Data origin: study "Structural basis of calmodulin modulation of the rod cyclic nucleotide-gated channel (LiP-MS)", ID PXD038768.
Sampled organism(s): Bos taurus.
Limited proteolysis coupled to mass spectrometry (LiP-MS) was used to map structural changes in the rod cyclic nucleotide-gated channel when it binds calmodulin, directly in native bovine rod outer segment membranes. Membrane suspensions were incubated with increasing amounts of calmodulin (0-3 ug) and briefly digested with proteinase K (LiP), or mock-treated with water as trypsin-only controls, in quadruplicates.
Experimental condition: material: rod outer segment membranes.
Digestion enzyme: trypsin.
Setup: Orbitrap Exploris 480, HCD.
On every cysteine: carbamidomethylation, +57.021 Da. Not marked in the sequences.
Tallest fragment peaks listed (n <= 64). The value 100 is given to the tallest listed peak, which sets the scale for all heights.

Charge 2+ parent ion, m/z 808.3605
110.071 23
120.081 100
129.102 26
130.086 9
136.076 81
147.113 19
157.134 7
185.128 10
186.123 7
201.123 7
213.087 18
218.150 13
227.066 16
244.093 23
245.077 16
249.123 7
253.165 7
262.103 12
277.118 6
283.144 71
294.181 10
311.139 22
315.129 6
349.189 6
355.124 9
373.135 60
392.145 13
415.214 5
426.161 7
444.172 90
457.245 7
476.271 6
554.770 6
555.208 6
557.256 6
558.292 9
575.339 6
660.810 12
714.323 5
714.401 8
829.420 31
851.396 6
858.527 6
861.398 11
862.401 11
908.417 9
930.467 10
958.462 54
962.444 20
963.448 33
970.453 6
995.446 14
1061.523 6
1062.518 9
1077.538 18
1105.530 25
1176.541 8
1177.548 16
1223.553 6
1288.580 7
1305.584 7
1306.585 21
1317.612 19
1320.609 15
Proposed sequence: YFEDVTSTDTYFK
Certainty: 99%
Matched intensity: 38% | Source protein: Synaptic vesicle glycoprotein 2B (SV2B, A0A3Q1MJD3) | Position in protein: 478-490
Ion assignments: immonium F at 120.08; y1-18 at 129.10; y1-17 at 130.09; immonium Y at 136.08; y1 at 147.11; a2 at 283.14; y2 at 294.18; b2 at 311.14; internal-FED at 392.15; y3 at 457.25; b4 at 555.21; y4 at 558.29; y7 at 861.40; y7 isotope at 862.40; y8 at 962.44; y9 at 1061.52; y10 at 1176.54; y11 at 1305.58